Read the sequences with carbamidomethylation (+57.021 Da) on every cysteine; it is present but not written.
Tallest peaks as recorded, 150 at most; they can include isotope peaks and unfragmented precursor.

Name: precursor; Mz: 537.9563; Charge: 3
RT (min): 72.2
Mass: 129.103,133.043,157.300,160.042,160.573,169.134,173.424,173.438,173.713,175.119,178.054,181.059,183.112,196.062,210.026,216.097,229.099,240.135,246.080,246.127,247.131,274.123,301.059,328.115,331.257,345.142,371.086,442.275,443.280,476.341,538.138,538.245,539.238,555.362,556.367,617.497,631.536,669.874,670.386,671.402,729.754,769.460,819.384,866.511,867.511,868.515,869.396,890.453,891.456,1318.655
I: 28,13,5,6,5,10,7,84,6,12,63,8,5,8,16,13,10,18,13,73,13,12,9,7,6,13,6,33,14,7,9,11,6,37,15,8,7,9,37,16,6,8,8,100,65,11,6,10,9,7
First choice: CLSQEKPVDIGPLR
Est. probability: 99%
Alternative assignments: n/a
PTMs: only the fixed ones | Cleavages seen: 7 of 13 | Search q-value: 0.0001 | Protein: Serine/threonine-protein kinase Nek4 (Nek4, Q9Z1J2) | Location: 326-339
Labelled peaks: 866.511 y8+; 246.127 a2+; 867.511 y8+ iso1; 555.362 y5+; 670.386 y6+; 442.275 y4+; 556.367 y5+ iso1; 443.280 y4+ iso1; 133.043 a1+; 216.097 int SQ; 247.131 a2+ iso1; 345.142 int SQE; 274.123 b2+; 175.119 y1+; 868.515 y8+ iso2; 669.874 y12++; 769.460 y7+

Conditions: Derived from Mus musculus. Experimental condition: material: testis lysate; treatment: SLX/SLXL1 antibody immunoprecipitation. Protein digestion was performed with trypsin. Fragmentation = HCD.